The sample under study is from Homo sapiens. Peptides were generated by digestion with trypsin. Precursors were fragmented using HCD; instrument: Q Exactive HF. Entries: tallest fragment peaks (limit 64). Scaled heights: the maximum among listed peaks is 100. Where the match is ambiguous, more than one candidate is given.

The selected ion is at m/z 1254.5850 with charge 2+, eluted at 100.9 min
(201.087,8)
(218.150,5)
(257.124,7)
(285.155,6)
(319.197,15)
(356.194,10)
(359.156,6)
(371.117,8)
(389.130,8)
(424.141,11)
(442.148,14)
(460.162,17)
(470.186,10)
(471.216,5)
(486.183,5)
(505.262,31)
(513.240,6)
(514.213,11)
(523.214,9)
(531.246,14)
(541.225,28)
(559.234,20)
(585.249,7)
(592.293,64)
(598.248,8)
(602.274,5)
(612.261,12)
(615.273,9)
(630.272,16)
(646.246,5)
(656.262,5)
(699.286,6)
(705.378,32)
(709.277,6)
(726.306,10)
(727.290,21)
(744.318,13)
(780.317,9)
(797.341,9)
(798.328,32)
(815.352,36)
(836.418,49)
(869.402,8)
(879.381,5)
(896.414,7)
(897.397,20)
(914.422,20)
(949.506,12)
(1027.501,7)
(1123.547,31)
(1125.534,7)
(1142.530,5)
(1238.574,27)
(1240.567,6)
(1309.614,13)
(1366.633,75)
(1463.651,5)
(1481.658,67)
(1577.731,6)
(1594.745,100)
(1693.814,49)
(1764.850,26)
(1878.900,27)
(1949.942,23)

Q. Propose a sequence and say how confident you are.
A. AEGSDVANAVLDGADC[+71.0371]IMLSGETAK [0.99]

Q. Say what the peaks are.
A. 218.150 y2 | 319.197 y3 | 505.262 y5 | 592.293 y6 | 705.378 y7 | 836.418 y8 | 949.506 y9 | 1123.547 y10 | 1238.574 y11 | 1309.614 y12 | 1366.633 y13 | 1481.658 y14 | 1594.745 y15 | 1693.814 y16 | 1764.850 y17 | 1878.900 y18 | 1949.942 y19 | 201.087 b2 | 559.234 b6 | 630.272 b7 | 744.318 b8 | 815.352 b9 | 914.422 b10 | 1027.501 b11 | 1142.530 b12 | 1463.651 y14-H2O | 1577.731 y15-NH3 | 541.225 b6-H2O | 612.261 b7-H2O | 726.306 b8-H2O | 727.290 b8-NH3 | 797.341 b9-H2O | 798.328 b9-NH3 | 896.414 b10-H2O | 897.397 b10-NH3 | 602.274 a7 | 257.124 int(ANA) | 285.155 int(VAN) | 356.194 int(VANA) | 359.156 int(GSDV) | 389.130 int(EGSD)

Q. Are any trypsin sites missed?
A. Zero missed sites.